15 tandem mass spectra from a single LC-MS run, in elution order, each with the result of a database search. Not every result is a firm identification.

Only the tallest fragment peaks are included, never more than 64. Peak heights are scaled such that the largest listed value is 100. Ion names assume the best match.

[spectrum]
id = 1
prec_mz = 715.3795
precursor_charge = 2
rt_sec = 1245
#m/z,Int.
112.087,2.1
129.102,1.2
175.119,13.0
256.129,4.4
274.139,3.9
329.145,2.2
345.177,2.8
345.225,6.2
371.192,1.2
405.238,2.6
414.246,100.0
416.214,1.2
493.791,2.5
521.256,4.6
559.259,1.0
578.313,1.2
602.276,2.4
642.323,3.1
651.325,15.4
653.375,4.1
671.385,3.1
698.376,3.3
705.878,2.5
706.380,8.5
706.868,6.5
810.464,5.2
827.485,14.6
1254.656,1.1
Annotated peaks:
175.119,y1 +R
827.485,y8
414.246,y8^2
578.313,y12^2
274.139,b3 +SSV
345.177,b4 +A
416.214,b5 +A
602.276,b7 +AD
810.464,y8-17
405.238,y8-18^2
256.129,b3-18
705.878,p-18^2
329.145,int. AAAD
112.087,imm. R-17
706.380,p-18^2 isotope
Possible sequences:
1. SSVAAADPGVVSGRR picked at isotope +1 (highly likely)
PTMs: none
Source protein: FHA domain-containing protein (FRAAL6749, Q0RB16)
Residues whose order the peaks leave open: S1-V3, A6-D7, P8-R14

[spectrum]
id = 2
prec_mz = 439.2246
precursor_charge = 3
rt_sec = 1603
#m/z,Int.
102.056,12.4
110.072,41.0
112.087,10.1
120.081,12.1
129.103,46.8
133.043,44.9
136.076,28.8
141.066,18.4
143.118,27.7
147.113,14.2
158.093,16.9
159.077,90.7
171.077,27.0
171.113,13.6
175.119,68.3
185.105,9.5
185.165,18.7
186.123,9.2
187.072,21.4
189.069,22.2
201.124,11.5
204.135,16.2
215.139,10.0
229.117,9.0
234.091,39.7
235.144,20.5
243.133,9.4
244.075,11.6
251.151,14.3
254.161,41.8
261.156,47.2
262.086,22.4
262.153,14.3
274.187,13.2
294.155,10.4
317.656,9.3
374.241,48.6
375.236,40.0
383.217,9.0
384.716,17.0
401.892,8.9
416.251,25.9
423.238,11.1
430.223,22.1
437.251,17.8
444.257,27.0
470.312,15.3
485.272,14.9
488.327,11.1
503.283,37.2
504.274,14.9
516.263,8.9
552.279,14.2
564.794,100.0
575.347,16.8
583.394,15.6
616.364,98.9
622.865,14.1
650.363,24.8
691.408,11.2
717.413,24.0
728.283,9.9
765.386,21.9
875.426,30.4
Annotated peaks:
175.119,y1 +R
423.238,y3 +TF
552.279,y4 +E
875.426,y7 +PPE
516.263,y8^2 +R
564.794,y9^2 +P
187.072,b2 +DA
158.093,y1-17
159.077,a2
102.056,imm. E
112.087,imm. R-17
120.081,imm. F
Possible sequences:
1. DAPRPPEETFR picked at isotope +1 (highly likely)
PTMs: none
Source protein: Fe4-S4 ferredoxin (FRAAL3348, Q0RKG6)
Residues whose order the peaks leave open: D1-A2, P5-E7, T9-F10

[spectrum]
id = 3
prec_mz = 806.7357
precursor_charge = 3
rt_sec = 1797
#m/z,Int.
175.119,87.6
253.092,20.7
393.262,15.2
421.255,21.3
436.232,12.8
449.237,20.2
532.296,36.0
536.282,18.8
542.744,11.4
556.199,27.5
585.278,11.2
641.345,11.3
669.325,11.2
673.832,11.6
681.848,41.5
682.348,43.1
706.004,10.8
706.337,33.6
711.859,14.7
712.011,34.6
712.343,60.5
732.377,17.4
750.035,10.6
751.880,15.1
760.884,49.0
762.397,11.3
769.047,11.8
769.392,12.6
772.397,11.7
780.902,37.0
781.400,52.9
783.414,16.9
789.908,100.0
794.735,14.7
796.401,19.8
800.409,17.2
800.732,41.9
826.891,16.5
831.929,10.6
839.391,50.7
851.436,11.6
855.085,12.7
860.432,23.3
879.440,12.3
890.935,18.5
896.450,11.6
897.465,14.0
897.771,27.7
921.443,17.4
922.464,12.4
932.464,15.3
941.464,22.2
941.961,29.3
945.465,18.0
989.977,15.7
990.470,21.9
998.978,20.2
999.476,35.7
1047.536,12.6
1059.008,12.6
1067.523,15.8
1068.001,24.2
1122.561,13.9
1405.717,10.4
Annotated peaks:
175.119,y1 +R
532.296,y5
897.465,y8 +HLD
449.237,y8^2
641.345,y11^2 +LRD
789.908,y14^2 +PAE
941.464,y17^2 +STD
998.978,y18^2 +D
712.011,y19^3 +H
421.255,b4
536.282,b5 +D
839.391,b8 +STD
1405.717,b13
732.377,y13-18^2
780.902,y14-18^2
781.400,y14-17^2
932.464,y17-18^2
989.977,y18-18^2
990.470,y18-17^2
1059.008,y19-17^2
393.262,a4
800.409,p-18^3
800.732,p-17^3
253.092,int. HD
682.348,int. PAELRD
712.343,y19^3 isotope
941.961,y17^2 isotope
999.476,y18^2 isotope
Possible sequences:
1. GLIHDSTDPAELRDHLDSGGRR picked at isotope +1 (highly likely)
PTMs: none
Source protein: Tyrosine--tRNA ligase (tyrS, Q0RCE1)
Residues whose order the peaks leave open: G1-I3, S6-D8, P9-E11, L12-R13, H15-D17, S18-R21

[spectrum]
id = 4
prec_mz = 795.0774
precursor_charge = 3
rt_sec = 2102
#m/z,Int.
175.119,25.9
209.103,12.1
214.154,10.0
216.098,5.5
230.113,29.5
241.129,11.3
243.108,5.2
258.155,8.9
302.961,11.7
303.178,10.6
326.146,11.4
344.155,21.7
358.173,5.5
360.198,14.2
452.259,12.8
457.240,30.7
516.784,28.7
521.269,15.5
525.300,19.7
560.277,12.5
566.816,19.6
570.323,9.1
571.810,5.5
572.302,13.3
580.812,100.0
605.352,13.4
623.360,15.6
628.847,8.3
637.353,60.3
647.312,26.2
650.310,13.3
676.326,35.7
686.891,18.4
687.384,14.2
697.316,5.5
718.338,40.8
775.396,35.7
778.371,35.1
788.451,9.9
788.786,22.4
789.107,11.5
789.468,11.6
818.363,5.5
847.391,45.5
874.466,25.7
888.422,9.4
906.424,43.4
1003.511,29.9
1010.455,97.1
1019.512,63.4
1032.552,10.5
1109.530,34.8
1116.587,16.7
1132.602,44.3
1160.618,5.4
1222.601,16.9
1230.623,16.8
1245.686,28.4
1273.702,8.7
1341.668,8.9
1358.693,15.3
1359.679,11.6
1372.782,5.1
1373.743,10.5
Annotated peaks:
175.119,y1 +R
303.178,y2 +Q
360.198,y3 +G
560.277,y5 +AE
647.312,y6 +S
718.338,y7 +A
847.391,y8 +E
1010.455,y9 +Y
1109.530,y10 +V
1222.601,y11 +L
258.155,b2 +TR
605.352,b5 +PLH
789.468,b7 +LA
452.259,b8^2 +N
1032.552,b9 +E
516.784,b9^2
1160.618,b10 +Q
580.812,b10^2
1273.702,b11 +L
637.353,b11^2
1372.782,b12 +V
686.891,b12^2
241.129,b2-17
571.810,b10-18^2
572.302,b10-17^2
628.847,b11-17^2
1003.511,b18-17^2
230.113,int. ASA
Possible sequences:
1. TRPLHLANEQLVYEASAEGQR picked at isotope +1 (almost certain)
PTMs: none
Source protein: Cyclomaltodextrinase (FRAAL2309, Q0RND1)
Residues whose order the peaks leave open: T1-R2, P3-H5, L6-A7, A17-E18

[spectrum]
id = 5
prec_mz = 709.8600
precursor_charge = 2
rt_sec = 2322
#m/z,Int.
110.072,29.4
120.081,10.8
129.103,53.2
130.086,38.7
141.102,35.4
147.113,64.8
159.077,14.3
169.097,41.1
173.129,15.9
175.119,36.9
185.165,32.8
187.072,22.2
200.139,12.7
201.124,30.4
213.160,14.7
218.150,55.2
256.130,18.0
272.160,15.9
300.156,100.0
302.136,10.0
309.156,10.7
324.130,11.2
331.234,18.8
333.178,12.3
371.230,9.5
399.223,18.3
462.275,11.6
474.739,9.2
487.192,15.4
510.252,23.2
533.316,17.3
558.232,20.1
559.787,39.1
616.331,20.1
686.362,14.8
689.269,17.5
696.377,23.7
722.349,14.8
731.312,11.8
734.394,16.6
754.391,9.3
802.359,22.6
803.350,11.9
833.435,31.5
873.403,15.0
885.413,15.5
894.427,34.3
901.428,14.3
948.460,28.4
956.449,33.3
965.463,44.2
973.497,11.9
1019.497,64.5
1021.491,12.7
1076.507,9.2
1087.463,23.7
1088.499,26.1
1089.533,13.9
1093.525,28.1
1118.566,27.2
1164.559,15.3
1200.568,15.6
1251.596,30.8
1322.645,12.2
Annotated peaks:
147.113,y1 +K
218.150,y2 +A
331.234,y3 +L
462.275,y4 +M
533.316,y5 +A
696.377,y6 +Y
833.435,y7 +H
948.460,y8 +D
474.739,y8^2
1019.497,y9 +A
510.252,y9^2
1118.566,y10 +V
559.787,y10^2
616.331,y11^2 +I
187.072,b2 +AD
300.156,b3 +I
399.223,b4 +V
722.349,b7 +ADH
885.413,b8 +Y
956.449,b9 +A
1200.568,b11 +ML
129.103,y1-18
130.086,y1-17
200.139,y2-18
201.124,y2-17
159.077,a2
272.160,a3
371.230,a4
185.165,int. IV-28
213.160,int. IV
324.130,int. ADH
487.192,int. ADHY
110.072,imm. H
Possible sequences:
1. ADIVADHYAMLAK picked at isotope +1 (almost certain)
PTMs: none
Source protein: Luciferase-like domain-containing protein (FRAAL6623, Q0RBE0)
Residues whose order the peaks leave open: A1-D2

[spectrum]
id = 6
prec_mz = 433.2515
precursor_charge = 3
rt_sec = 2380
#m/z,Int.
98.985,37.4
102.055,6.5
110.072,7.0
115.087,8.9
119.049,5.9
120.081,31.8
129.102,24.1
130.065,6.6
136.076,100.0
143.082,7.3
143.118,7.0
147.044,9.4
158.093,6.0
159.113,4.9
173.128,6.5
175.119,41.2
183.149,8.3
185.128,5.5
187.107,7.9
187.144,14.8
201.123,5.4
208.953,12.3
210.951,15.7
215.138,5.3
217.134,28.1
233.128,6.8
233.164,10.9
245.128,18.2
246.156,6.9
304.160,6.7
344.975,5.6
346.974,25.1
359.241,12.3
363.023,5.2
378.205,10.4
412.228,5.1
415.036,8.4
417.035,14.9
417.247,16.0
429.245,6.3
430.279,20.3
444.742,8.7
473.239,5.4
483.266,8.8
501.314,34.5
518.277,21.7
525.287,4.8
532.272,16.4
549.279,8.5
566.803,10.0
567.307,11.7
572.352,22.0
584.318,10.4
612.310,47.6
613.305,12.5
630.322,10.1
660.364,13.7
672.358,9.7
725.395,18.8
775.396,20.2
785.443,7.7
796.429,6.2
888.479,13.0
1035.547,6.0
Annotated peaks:
175.119,y1 +R
246.156,y2 +A
359.241,y3 +L
430.279,y4 +A
501.314,y5 +A
572.352,y6 +A
412.228,b4
483.266,b5 +A
612.310,b6 +E
725.395,b7 +L
796.429,b8 +A
158.093,y1-17
584.318,a6
102.055,imm. E
Possible sequences:
1. RPSAAELAAALAR picked at isotope +1 (almost certain)
PTMs: none
Source protein: Protein kinase domain-containing protein (FRAAL5154, Q0RFF1)
Residues whose order the peaks leave open: R1-A4

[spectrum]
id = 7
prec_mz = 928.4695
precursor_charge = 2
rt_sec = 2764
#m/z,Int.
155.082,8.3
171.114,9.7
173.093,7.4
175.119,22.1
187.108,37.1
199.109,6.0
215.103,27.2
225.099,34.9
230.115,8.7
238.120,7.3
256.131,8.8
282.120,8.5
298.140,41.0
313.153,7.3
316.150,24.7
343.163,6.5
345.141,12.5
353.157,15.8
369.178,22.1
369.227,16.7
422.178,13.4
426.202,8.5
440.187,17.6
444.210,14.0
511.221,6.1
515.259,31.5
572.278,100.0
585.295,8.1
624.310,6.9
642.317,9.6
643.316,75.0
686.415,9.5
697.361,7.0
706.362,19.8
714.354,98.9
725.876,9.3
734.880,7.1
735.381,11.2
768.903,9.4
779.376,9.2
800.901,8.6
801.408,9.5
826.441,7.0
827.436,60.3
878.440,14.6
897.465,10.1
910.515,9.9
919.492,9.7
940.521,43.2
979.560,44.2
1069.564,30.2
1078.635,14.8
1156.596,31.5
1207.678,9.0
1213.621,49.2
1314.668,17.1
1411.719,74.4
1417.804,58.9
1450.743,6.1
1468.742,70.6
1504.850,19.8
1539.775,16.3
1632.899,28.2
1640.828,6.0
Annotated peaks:
175.119,y1 +R
515.259,y5
572.278,y6 +G
643.316,y7 +A
714.354,y8 +A
827.436,y9 +L
940.521,y10 +L
1069.564,y11 +E
1156.596,y12 +S
1213.621,y13 +G
1314.668,y14 +T
1411.719,y15 +P
706.362,y15^2
1468.742,y16 +G
734.880,y16^2
1539.775,y17 +A
1640.828,y18 +T
215.103,b2 +DV
316.150,b3 +T
444.210,b5 +AG
642.317,b7 +PT
697.361,y15-18^2
1450.743,y16-18
725.876,y16-18^2
298.140,b3-18
369.178,b4-18
426.202,b5-18
187.108,a2
155.082,int. GP
171.114,int. PT-28
173.093,int. TA
199.109,int. PT
230.115,int. TAG
238.120,int. GPT-18
256.131,int. GPT
313.153,int. GPTG
343.163,int. PTGS
735.381,y16^2 isotope
Possible sequences:
1. DVTAGPTGSELLAAGPGGER picked at isotope +1 (almost certain)
PTMs: none
Source protein: UDP-N-acetylmuramoyl-L-alanyl-D-glutamate--2,6-diaminopimelate ligase (murE, Q0RNP6)
Residues whose order the peaks leave open: D1-V2, P16-E19

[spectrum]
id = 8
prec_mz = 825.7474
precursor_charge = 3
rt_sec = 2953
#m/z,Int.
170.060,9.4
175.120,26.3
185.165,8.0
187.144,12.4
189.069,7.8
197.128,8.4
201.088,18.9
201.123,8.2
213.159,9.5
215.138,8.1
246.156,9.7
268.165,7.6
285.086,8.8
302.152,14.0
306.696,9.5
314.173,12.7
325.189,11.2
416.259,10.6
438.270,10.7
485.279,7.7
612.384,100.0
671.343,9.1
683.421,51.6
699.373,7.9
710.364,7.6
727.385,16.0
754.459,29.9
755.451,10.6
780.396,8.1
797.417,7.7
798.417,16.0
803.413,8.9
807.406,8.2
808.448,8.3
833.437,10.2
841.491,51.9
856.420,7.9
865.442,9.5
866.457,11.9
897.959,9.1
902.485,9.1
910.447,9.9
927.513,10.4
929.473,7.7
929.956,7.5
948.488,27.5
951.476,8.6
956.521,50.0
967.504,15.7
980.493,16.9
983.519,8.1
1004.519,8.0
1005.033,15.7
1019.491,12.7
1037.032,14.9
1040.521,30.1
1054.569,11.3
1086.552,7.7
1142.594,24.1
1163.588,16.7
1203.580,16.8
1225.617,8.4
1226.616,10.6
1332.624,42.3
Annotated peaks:
175.120,y1 +R
246.156,y2 +A
416.259,y4 +AV
612.384,y6 +PV
306.696,y6^2
683.421,y7 +A
754.459,y8 +A
841.491,y9 +S
956.521,y10 +D
1142.594,y11 +W
201.088,b2 +AE
314.173,b3 +I
727.385,b6 +YLH
798.417,b7 +A
1040.521,b10 +GGQ
1203.580,b11 +Y
1332.624,b12 +E
197.128,int. PV
268.165,int. APV
438.270,int. PVAVA
Possible sequences:
1. AEIYLHAGGQYEWDSAAPVAVAR picked at isotope +1 (almost certain)
PTMs: none
Source protein: CysQ protein homolog (FRAAL2107, Q0RNY0)
Residues whose order the peaks leave open: A1-E2, Y4-H6, G8-Q10, P18-V19, A20-V21

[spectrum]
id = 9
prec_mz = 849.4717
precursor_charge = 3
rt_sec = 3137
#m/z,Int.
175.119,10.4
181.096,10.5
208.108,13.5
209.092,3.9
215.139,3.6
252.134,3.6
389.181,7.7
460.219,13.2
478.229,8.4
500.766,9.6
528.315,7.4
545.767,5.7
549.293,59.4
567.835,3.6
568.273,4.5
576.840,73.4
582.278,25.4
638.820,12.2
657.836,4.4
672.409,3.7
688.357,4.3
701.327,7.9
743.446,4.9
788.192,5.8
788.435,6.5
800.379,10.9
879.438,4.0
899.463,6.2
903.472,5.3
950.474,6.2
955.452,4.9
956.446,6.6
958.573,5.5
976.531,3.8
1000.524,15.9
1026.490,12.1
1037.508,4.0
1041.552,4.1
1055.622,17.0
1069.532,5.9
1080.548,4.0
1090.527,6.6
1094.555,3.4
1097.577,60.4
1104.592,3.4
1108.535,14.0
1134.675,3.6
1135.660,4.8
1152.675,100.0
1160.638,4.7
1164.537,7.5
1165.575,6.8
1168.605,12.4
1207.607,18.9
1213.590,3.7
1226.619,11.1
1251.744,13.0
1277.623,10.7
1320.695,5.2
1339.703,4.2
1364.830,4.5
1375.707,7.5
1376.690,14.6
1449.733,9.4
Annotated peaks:
175.119,y1 +R
958.573,y10
1055.622,y11 +P
528.315,y11^2
1152.675,y12 +P
576.840,y12^2
1251.744,y13 +V
1364.830,y14 +L
976.531,y19^2
1160.638,y23^2
567.835,y12-18^2
208.108,b2-18
209.092,b2-17
478.229,b5-17
955.452,b9-18
956.446,b9-17
1026.490,b10-18
1164.537,b11-17
582.278,b11-18^2
1277.623,b12-17
638.820,b12-18^2
1375.707,b13-18
1376.690,b13-17
688.357,b13-18^2
252.134,int. PPG
Possible sequences:
1. QPPTAVTYDAHLVPPGTTAVALAVR picked at isotope +1 (highly likely)
PTMs: none
Source protein: Superoxide dismutase (FRAAL6501, Q0RBR0)
Residues whose order the peaks leave open: Q1-P2, P3-V6, T7-H11, G16-V24

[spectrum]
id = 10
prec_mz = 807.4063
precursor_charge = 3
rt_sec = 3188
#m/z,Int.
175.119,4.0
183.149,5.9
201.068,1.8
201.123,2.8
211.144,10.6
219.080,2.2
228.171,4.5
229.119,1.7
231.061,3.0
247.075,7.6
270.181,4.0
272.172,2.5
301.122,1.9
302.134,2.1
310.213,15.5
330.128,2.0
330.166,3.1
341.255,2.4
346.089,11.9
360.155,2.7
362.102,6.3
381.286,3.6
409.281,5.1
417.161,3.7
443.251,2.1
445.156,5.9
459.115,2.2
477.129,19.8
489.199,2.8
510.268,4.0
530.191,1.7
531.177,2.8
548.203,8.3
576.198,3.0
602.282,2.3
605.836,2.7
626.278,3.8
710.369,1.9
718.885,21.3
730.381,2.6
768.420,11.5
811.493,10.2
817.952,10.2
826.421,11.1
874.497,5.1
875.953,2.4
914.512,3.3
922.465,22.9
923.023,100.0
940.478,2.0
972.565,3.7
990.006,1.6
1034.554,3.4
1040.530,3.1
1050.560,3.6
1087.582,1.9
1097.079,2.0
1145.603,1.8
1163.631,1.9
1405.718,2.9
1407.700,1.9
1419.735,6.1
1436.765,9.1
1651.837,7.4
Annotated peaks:
175.119,y1 +R
272.172,y2 +P
811.493,y7
605.836,y11^2
1436.765,y13 +PE
718.885,y13^2
768.420,y14^2 +V
817.952,y15^2 +V
874.497,y16^2 +L
923.023,y17^2 +P
972.565,y18^2 +V
1087.582,y20^2 +DD
247.075,b2 +MD
362.102,b3 +D
477.129,b4 +D
576.198,b5 +V
1419.735,y13-17
710.369,y13-17^2
914.512,y17-17^2
459.115,b4-18
219.080,a2
548.203,a5
183.149,int. PL-28
201.123,int. EV-28
211.144,int. PL
229.119,int. EV
231.061,int. DD
310.213,int. VPL
330.128,int. DDV
346.089,int. DDD
409.281,int. VPLV
445.156,int. DDDV
626.278,int. PEVNAD
Possible sequences:
1. MDDDVPLVVPEVNADQLAARPR (highly likely)
PTMs: none
Source protein: Aspartate-semialdehyde dehydrogenase (asd, Q0RT25)
Residues whose order the peaks leave open: M1-D2, P10-E11, V12-D15, Q16-R20

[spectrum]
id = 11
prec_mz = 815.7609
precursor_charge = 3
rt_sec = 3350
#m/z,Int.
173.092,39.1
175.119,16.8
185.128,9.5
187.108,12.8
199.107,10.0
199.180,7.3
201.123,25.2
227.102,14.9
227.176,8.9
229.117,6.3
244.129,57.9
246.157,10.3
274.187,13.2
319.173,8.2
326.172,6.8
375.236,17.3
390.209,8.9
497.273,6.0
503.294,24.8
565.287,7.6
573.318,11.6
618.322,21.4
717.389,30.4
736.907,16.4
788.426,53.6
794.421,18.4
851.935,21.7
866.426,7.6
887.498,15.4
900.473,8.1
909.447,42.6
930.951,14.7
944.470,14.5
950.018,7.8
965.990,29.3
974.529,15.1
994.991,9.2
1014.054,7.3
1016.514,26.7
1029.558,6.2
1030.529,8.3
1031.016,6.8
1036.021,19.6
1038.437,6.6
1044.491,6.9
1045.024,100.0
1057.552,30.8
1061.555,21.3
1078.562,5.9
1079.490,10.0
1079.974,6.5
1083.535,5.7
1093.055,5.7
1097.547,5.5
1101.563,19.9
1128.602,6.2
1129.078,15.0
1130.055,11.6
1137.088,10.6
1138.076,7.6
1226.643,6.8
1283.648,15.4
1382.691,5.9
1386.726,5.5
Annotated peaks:
175.119,y1 +R
319.173,y3 +GS
390.209,y4 +A
503.294,y5 +L
618.322,y6 +D
717.389,y7 +V
788.426,y8 +A
887.498,y9 +V
974.529,y10 +S
1061.555,y11 +S
1386.726,y14 +PEV
1014.054,y19^2
1078.562,y20^2 +E
1129.078,y21^2 +T
187.108,b2 +SV
944.470,b8
1057.552,b9 +L
1283.648,b11 +PE
1029.558,a9
326.172,int. PEV
Possible sequences:
1. SVTEELERLPEVSSVAVDLAGSR picked at isotope +2 (almost certain)
PTMs: none
Source protein: Regulator (FRAAL0988, Q0RS12)
Residues whose order the peaks leave open: S1-V2, E5-R8, P10-E11, G21-S22

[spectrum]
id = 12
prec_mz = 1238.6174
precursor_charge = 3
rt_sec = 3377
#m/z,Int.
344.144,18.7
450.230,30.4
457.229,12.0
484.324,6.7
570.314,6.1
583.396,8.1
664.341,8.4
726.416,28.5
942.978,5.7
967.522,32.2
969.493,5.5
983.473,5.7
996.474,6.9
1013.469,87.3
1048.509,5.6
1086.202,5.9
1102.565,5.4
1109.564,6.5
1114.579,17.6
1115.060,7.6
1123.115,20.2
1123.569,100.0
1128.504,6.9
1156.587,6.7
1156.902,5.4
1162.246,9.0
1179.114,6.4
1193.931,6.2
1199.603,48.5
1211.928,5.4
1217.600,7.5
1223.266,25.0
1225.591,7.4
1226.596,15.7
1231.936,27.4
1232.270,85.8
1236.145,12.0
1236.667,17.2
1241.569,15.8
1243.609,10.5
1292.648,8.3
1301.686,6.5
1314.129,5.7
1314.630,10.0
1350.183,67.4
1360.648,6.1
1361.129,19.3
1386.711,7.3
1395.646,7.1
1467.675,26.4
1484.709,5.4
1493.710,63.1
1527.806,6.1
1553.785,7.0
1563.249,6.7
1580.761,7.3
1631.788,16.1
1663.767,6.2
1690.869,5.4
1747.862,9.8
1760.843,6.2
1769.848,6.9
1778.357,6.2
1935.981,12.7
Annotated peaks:
450.230,y4
1013.469,y8
1128.504,y9 +D
1241.569,y10 +L
1467.675,y12 +PE
1314.129,y23^2
1395.646,y24^2 +Y
1493.710,y26^2 +PV
1123.569,y29^3 +LLR
1199.603,y31^3 +LD
344.144,b3 +DLD
457.229,b4 +L
570.314,b5 +L
726.416,b6 +R
1527.806,b14
1690.869,b15 +Y
942.978,b17^2 +GH
1236.145,b22^2
1350.183,b24^2 +LD
1631.788,b28^2
1663.767,y14-17
1484.709,y26-18^2
1563.249,y27-17^2
1114.579,b20-17^2
1760.843,b31-17^2
1231.936,p-18^3
1232.270,p-17^3
1314.630,y23^2 isotope
Possible sequences:
1. DLDLLRPVYAQTAAYGHFGRPELDFTWESTSR picked at isotope +2 (highly likely)
PTMs: none
Source protein: S-adenosylmethionine synthase (metK, Q0RF87)
Residues whose order the peaks leave open: L2-D3, P7-V8, A10-A14, G16-H17, F18-R20, P21-E22, F25-E28, S29-R32

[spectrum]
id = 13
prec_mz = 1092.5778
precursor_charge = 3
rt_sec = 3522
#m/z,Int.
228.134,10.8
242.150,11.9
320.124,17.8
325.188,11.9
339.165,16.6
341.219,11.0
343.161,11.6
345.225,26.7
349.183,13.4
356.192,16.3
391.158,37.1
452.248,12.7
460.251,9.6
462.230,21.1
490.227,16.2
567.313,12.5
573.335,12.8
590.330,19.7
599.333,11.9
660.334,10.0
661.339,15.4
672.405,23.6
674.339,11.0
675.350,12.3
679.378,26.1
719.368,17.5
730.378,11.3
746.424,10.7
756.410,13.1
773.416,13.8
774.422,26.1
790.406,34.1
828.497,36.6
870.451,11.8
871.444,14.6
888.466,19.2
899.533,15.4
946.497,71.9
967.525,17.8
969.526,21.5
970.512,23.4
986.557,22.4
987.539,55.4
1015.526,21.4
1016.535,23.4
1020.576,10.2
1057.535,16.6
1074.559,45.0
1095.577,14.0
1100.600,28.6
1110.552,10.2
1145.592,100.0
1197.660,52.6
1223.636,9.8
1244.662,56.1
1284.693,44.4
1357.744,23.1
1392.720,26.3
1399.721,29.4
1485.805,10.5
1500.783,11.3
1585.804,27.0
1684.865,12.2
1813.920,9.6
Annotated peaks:
345.225,y3 +AVR
460.251,y4 +D
573.335,y5 +I
672.405,y6 +V
828.497,y8 +GV
899.533,y9 +A
986.557,y10 +S
1100.600,y11 +N
1197.660,y12 +P
599.333,y12^2
1284.693,y13 +S
1399.721,y14 +D
1585.804,y15 +W
1684.865,y16 +V
1813.920,y17 +E
1392.720,y25^2
391.158,b4
490.227,b5 +V
969.526,y10-17
590.330,y12-18^2
228.134,int. AGV
320.124,int. FGD
325.188,int. PLN
341.219,int. LNL
567.313,int. PLNLE
730.378,int. PLNLEY
Possible sequences:
1. AFGDVPLNLEYKLEVWDSPNSAGVVIDAVR picked at isotope +2 (highly likely)
PTMs: none
Source protein: 1L-myo-inositol-1-phosphate synthase (FRAAL6860, Q0RAQ7)
Residues whose order the peaks leave open: A1-D4, P6-L13, G23-V24, A28-R30

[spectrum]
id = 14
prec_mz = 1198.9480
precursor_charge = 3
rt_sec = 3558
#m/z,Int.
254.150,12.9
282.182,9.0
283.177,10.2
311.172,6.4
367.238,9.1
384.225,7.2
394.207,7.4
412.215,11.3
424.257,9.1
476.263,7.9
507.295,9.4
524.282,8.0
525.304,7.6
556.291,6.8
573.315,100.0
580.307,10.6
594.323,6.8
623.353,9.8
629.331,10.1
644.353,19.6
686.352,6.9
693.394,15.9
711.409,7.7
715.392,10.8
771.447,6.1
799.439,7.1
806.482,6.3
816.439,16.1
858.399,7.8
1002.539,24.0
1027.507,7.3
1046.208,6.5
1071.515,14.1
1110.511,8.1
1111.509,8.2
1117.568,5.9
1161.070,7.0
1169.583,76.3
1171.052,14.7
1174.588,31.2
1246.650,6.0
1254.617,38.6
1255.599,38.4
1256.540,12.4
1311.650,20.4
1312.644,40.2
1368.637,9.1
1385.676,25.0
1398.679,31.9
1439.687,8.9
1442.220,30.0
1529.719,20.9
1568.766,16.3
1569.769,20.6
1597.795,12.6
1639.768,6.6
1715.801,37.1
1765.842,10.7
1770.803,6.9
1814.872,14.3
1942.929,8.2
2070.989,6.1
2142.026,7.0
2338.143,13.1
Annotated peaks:
476.263,y4
573.315,y5 +P
644.353,y6 +A
715.392,y7 +A
816.439,y8 +T
1002.539,y10 +SV
1117.568,y11 +D
1174.588,y12 +G
1311.650,y13 +H
1398.679,y14 +S
1529.719,y15 +M
1715.801,y16 +W
858.399,y16^2
1814.872,y17 +V
1942.929,y18 +Q
2070.989,y19 +Q
2142.026,y20 +A
1071.515,y20^2
2338.143,y22 +PV
1169.583,y22^2
1385.676,y26^2
1442.220,y27^2 +L
711.409,b8
556.291,y5-17
1161.070,y22-17^2
282.182,b3-18
594.323,b7-18
693.394,b8-18
806.482,b9-18
254.150,int. PGV
311.172,int. GPGV
367.238,int. PGVL
524.282,int. PVAQQ
623.353,int. PVAQQV
629.331,int. PGVLFD
1312.644,y13 isotope
Possible sequences:
1. LSVTGPGVLFDGLPVAQQVWMSHGDSVTAAPPGFR picked at isotope +1 (almost certain)
PTMs: none
Source protein: GMP synthase [glutamine-hydrolyzing] (guaA, Q0RRK6)
Residues whose order the peaks leave open: L1-V8, F10-L13, P14-V15, S26-V27, P32-R35

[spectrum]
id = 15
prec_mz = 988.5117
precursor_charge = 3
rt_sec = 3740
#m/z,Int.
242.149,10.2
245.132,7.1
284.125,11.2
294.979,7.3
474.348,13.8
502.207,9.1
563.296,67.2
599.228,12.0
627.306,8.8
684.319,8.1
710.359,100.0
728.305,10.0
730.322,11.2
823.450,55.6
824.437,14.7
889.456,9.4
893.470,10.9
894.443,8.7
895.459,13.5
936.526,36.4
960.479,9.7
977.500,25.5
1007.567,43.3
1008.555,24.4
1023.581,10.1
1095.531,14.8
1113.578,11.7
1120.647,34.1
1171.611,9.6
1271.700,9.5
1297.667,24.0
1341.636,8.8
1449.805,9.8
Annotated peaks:
563.296,y5
710.359,y6 +F
823.450,y7 +L
936.526,y8 +L
1007.567,y9 +A
1120.647,y10 +L
730.322,b7
599.228,b6-18
242.149,int. QI
245.132,int. MI
284.125,int. PDA
Possible sequences:
1. GEDDLSLPDAMIVGTSQILALLFPGFSR picked at isotope +1 (more likely than not)
2. GEDDLSLPDAMIVGTSQ(+0.98)ILALLFPGFSR (less likely)
The 1 Da shift has two readings: isotope or deamidation.
Source protein: Undecaprenyl-diphosphatase 1 (uppP1, Q0RKT0)

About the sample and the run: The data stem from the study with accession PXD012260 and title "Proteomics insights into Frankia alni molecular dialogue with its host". The sample was obtained from Frankia alni ACN14a. Sample conditions: strain: ACN14a. The peptides come from proteins digested with trypsin. Acquired on Q Exactive.